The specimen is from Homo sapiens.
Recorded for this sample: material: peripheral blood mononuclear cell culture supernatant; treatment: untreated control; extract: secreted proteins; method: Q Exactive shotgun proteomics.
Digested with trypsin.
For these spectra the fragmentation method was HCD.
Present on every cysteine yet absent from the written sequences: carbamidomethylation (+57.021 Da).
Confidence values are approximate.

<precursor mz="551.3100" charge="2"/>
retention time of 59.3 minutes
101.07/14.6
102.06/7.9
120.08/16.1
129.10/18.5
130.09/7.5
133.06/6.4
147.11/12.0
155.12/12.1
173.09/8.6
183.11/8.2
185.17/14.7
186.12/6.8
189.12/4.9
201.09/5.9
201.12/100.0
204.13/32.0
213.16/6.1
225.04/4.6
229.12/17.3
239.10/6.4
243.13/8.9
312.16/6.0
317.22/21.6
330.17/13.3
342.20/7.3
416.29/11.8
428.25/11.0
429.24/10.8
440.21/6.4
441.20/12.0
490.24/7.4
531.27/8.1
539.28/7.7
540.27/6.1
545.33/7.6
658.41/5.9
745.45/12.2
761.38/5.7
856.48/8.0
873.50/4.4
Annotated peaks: 147.11: y1 +K; 204.13: y2 +G; 317.22: y3 +I; 416.29: y4 +V; 545.33: y5 +E; 658.41: y6 +L; 745.45: y7 +S; 873.50: y8 +Q; 229.12: b2 +N(deam)I; 129.10: y1-H2O; 130.09: y1-NH3; 186.12: y2-H2O; 856.48: y8-NH3; 428.25: y8-H2O 2+; 539.28: b5-H2O; 540.27: b5-NH3; 201.12: a2; 185.17: int. VI-CO; 213.16: int. VI; 243.13: int. LE; 312.16: int. SLE-H2O; 330.17: int. SLE; 342.20: int. LEV; 429.24: int. SLEV; 101.07: Q immonium; 102.06: E immonium
Putative peptide: N(deam)IQSLEVIGK
Match probability: 0.99
Mods: deamidation on N1; Formula: C48H84N12O17; Calculated monoisotopic mass: 1100.6077 Da; Cleavages seen: 8 of 9; Protein: Platelet basic protein (PPBP, P02775); Protein positions: 76-85; Species: Homo sapiens; Neutral mass: 1100.605 Da